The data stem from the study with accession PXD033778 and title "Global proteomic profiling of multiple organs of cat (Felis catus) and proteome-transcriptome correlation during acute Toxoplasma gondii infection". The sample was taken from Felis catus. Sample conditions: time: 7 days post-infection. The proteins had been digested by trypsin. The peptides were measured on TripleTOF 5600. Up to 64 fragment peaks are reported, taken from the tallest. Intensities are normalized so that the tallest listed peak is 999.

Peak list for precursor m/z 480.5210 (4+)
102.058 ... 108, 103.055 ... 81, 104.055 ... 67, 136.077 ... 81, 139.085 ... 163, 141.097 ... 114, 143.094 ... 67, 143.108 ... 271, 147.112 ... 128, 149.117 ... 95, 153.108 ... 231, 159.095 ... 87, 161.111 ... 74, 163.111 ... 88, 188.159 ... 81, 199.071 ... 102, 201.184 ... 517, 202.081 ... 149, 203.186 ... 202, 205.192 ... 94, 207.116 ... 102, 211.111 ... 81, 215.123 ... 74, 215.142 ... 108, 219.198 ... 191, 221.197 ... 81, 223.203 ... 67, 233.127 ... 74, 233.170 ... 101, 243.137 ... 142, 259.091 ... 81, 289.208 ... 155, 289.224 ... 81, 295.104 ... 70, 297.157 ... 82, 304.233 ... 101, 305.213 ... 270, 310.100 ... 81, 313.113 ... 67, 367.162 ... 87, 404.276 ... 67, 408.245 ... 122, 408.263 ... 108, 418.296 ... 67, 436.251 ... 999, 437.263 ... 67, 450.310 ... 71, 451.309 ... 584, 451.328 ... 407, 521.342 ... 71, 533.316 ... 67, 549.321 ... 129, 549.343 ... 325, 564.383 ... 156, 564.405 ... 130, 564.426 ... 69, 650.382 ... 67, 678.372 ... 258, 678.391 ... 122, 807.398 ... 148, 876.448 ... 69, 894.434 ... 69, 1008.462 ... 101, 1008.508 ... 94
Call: [iTRAQ8plex]-MLEESNLSFLK[iTRAQ8plex]
Reliability: secure, 99%
PTMs: an iTRAQ 8-plex tag on the N-terminus and an iTRAQ 8-plex tag on K11 | Formula: C72[13C]14H143N19[15N]2O25S | Monoisotopic mass: 1918.0695 Da | Mass error: -7.6 ppm | Intensity explained: 31% | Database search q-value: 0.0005 | Measured neutral mass: 1918.055 Da | Residues the ladder does not order: E4-N6, L7-F9
Annotated peaks:
104.055 → immonium M
305.213 → intact tag
408.263 → a1
436.251 → b1
451.328 → y1
521.342 → a2
549.343 → b2
564.405 → y2
650.382 → a3
678.372 → b3
876.448 → b5-H2O
1008.508 → b6